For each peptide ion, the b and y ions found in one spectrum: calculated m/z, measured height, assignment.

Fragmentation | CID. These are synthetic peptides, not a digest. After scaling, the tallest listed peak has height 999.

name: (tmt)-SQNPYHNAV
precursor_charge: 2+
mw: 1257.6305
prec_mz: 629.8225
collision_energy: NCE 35
Mz: [303.166, 440.225, 445.261, 478.743, 535.764, 559.304, 571.283, 603.289, 656.357, 700.341, 819.420, 956.479]
rel_int: [10, 100, 20, 380, 999, 180, 779, 10, 20, 80, 330, 110]
ion: ["y3", "y4", "b2", "b6^2+", "b7^2+", "b3", "b8^2+", "y5", "b4", "y6", "b5", "b6"]

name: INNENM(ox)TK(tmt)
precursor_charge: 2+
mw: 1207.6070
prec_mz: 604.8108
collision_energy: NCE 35
Mz: [228.134, 342.177, 369.704, 376.276, 434.226, 471.220, 477.323, 491.247, 548.269, 585.263, 624.359, 732.298, 738.402, 833.346, 867.444, 981.487]
rel_int: [123, 68, 55, 630, 27, 233, 657, 999, 164, 137, 274, 123, 657, 68, 164, 164]
ion: ["b2", "b3", "y4^2+", "y1", "y5^2+", "b4", "y2", "y6^2+", "y7^2+", "b5", "y3", "b6", "y4", "b7", "y5", "y6"]

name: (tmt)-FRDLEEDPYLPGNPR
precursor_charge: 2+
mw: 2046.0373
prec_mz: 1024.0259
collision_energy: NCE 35
Mz: [533.340, 540.289, 648.367, 653.373, 835.910, 888.444, 890.493, 913.489, 936.970, 1134.563, 1157.559, 1399.685, 1507.763, 1514.712, 1670.813]
rel_int: [10, 30, 40, 10, 10, 10, 90, 999, 20, 859, 20, 40, 20, 10, 10]
ion: ["b2", "y5", "b3", "y6", "y14^2+", "b13^2+", "b5", "y8", "b14^2+", "b7", "y10", "y12", "b10", "y13", "y14"]

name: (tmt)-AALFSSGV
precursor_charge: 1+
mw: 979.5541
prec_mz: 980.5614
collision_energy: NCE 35
Mz: [301.207, 349.172, 372.244, 485.328, 496.240, 609.324, 632.397, 680.361, 719.429, 806.461, 863.482]
rel_int: [110, 10, 370, 659, 10, 10, 789, 20, 619, 470, 999]
ion: ["b1", "y4", "b2", "b3", "y5", "y6", "b4", "y7", "b5", "b6", "b7"]

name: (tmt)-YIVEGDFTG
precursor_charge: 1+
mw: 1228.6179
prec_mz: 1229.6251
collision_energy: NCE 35
Mz: [393.234, 506.318, 605.386, 734.429, 791.450, 837.399, 906.477, 1053.545, 1154.593]
rel_int: [100, 190, 230, 330, 80, 10, 999, 430, 330]
ion: ["b1", "b2", "b3", "b4", "b5", "y8", "b6", "b7", "b8"]

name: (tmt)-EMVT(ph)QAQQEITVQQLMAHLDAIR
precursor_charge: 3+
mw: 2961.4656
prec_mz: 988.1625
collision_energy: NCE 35
Mz: [359.240, 362.709, 463.747, 474.267, 490.253, 520.289, 584.319, 587.351, 589.322, 648.348, 697.882, 724.410, 748.406, 770.336, 795.447, 804.948, 869.469, 898.394, 926.488, 933.499, 969.431, 997.528, 1033.047, 1039.572, 1097.490, 1167.630, 1187.583, 1188.568, 1225.549, 1237.117, 1245.110, 1295.689, 1302.637, 1338.142, 1354.591, 1394.757, 1467.675, 1495.805, 1568.723, 1608.889, 1667.791, 1737.932, 1795.850]
rel_int: [320, 20, 40, 170, 160, 40, 70, 250, 280, 90, 70, 669, 220, 70, 679, 150, 100, 390, 999, 90, 490, 40, 60, 490, 559, 400, 70, 210, 160, 30, 170, 579, 270, 70, 260, 340, 180, 290, 20, 60, 30, 40, 20]
ion: ["y3", "y6^2+", "y8^2+", "y4", "b2", "y9^2+", "y10^2+", "y5", "b3", "y11^2+", "y12^2+", "y6", "y13^2+", "b4", "y7", "y14^2+", "y15^2+", "b5", "y8", "y16^2+", "b6", "y17^2+", "y18^2+", "y9", "b7", "y10", "y20^2+", "b18^2+", "b8", "y21^2+", "b19^2+", "y11", "y22^2+", "b21^2+", "b9", "y12", "b10", "y13", "b11", "y14", "b12", "y15", "b13"]

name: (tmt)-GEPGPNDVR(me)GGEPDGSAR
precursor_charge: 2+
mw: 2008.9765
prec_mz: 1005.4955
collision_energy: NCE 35
Mz: [390.210, 416.234, 513.287, 557.784, 570.308, 602.289, 615.297, 640.333, 667.361, 672.319, 704.855, 720.845, 749.356, 753.381, 781.404, 788.353, 797.882, 810.894, 845.375, 862.403, 896.431, 918.440, 1114.560, 1165.616, 1229.587, 1408.702, 1440.683, 1594.757, 1620.781]
rel_int: [500, 240, 10, 40, 30, 250, 40, 20, 30, 10, 20, 10, 20, 20, 40, 70, 579, 70, 100, 30, 999, 230, 380, 70, 30, 260, 10, 60, 819]
ion: ["y4", "b2", "b3", "y11^2+", "b4", "y6", "y12^2+", "b11^2+", "b5", "y13^2+", "b12^2+", "y14^2+", "y15^2+", "b13^2+", "b6", "y8", "y16^2+", "b14^2+", "y9", "y17^2+", "b7", "b17^2+", "y11", "b9", "y12", "b12", "y14", "y16", "b14"]

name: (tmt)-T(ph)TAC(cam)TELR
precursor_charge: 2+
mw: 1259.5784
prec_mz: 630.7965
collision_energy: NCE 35
Mz: [288.203, 411.184, 417.246, 512.232, 518.293, 583.269, 678.324, 743.300, 749.361, 844.347, 850.409, 973.390, 1086.474]
rel_int: [999, 350, 60, 40, 160, 390, 230, 110, 300, 10, 979, 470, 130]
ion: ["y2", "b1", "y3", "b2", "y4", "b3", "y5", "b4", "y6", "b5", "y7", "b6", "b7"]